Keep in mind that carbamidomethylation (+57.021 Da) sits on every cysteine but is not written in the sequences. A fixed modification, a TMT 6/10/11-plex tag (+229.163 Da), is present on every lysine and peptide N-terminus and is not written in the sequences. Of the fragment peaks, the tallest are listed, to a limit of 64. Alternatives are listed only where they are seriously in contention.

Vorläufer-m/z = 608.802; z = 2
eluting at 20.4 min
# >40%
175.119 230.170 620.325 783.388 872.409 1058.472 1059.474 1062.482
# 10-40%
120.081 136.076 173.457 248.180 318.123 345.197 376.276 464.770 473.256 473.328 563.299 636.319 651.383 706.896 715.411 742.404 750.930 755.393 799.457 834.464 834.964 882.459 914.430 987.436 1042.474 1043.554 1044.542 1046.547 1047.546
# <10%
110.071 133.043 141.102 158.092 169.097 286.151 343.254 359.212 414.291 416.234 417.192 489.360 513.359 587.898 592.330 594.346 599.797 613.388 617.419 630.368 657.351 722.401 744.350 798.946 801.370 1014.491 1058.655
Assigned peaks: 175.119 (y1), 744.350 (y5), 801.370 (y6), 872.409 (y7), 345.197 (b1), 416.234 (b2), 473.256 (b3), 620.325 (b4), 783.388 (b5), 882.459 (b6), 158.092 (y1-NH3), 318.123 (y2-NH3), 417.192 (y3-NH3), 592.330 (a4), 755.393 (a5), 599.797 (prec-H2O++), 120.081 (F immonium), 133.043 (C(cam) immonium), 136.076 (Y immonium), 230.170 (intact tag)
Candidates, best first:
#1 DAGFYVCR - 0.99
Modified residues: only the fixed ones | Chemical formula: C51[13C]4H82N13[15N]O15S | Calculated monoisotopic mass: 1215.5909 Da | Matched intensity: 41% | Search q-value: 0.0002 | Protein match: Mucosa-associated lymphoid tissue lymphoma translocation protein 1 (MALT1, Q9UDY8) | Species: Homo sapiens | Observed mass: 1215.589 Da | Residues the ladder does not order: none

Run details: Sample: Homo sapiens. Experimental condition: material: sperm from semen; clinical group: normal. Proteins were proteolysed with trypsin. Instrument and fragmentation method: Orbitrap Fusion, HCD.